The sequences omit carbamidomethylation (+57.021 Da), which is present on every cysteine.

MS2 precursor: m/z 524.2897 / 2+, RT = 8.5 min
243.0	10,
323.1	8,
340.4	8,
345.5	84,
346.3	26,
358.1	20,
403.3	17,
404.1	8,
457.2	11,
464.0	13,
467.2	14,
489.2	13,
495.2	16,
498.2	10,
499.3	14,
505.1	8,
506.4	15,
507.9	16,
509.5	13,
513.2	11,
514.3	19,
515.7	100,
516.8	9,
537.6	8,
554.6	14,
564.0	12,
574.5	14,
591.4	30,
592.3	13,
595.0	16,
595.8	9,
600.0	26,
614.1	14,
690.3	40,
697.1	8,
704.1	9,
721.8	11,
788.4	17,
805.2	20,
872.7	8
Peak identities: 591.4 is y4, 690.3 is y5 +V, 345.5 is y5^2+, 805.2 is y6 +D, 403.3 is y6^2+, 467.2 is y7^2+ +K, 243.0 is b2 +NK, 358.1 is b3 +D, 457.2 is b4 +V, 788.4 is y6-NH3, 515.7 is prec-H2O^2+, 592.3 is y4 13C
Best candidate: NKDVPRYR, probability 99%
PTMs: none
Theoretical neutral mass: 1046.5621 Da
Intensity explained: 51%
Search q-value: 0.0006
Protein's organism: Trichococcus patagoniensis

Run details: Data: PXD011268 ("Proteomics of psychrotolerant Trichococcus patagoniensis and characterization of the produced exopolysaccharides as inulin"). Biological source: Trichococcus patagoniensis. Sample conditions: strain: DSM 18806T; material: cells; treatment: growth at 30 °C; extract: French press lysate, in-gel tryptic digest; fraction: gel slice d. The peptides come from proteins digested with trypsin. Instrument: LTQ Orbitrap (fragmentation by CID). Fragment m/z values are accurate only to about 0.5.